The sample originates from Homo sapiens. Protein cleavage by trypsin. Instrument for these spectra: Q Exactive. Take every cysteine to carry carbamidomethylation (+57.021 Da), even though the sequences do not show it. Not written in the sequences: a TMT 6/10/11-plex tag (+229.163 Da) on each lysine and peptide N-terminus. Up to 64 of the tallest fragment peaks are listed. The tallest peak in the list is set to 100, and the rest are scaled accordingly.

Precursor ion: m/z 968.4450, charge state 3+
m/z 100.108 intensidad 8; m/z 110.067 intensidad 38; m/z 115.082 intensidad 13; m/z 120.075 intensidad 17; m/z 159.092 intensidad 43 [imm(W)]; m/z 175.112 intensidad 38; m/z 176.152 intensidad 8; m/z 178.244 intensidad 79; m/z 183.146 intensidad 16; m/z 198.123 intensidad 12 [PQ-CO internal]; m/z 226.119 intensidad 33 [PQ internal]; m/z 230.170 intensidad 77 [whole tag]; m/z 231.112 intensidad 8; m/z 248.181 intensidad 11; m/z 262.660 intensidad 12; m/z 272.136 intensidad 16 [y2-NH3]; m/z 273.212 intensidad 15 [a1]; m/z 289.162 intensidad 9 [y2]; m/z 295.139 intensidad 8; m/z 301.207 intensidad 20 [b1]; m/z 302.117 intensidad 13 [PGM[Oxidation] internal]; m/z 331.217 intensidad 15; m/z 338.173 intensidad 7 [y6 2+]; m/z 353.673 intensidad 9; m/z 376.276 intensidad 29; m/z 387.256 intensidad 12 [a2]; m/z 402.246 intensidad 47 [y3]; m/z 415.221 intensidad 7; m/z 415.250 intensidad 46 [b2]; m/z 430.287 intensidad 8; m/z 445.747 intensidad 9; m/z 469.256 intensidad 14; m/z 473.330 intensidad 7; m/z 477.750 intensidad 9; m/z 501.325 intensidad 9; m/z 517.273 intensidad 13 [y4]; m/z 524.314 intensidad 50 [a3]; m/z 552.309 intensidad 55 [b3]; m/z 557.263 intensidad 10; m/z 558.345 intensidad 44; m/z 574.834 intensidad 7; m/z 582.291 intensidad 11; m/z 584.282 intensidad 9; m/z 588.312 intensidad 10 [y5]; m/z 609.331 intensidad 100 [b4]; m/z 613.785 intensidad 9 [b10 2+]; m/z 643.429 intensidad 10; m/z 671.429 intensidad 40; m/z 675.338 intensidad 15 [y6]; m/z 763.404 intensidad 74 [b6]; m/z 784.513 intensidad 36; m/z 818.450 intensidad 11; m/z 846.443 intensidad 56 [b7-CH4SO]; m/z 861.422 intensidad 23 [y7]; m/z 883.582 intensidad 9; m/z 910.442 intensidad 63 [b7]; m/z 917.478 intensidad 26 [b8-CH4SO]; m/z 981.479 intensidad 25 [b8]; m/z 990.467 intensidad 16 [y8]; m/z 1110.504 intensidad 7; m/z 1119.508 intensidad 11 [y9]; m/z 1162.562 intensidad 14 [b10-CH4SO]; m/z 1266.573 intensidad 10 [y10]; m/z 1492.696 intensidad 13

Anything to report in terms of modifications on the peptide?
Yes. Modification entry: oxidation on M7.

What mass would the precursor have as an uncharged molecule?
Subtract 1.00728 from the m/z and multiply the result by 3: 2902.313 Da.

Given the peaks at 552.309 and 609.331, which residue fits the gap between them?
Delta = 57.022; match: glycine (G) (residue mass 57.021).

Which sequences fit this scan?
ANHGPGM[Oxidation]AMNWPQFEEWSADLNR (98%)

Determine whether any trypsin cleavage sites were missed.
There are none.

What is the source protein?
Protein kinase C and casein kinase substrate in neurons protein 2 (PACSIN2, Q9UNF0), residues 288 to 310.

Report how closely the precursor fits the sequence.
Theoretical m/z 968.4446; mass error +0.5 ppm.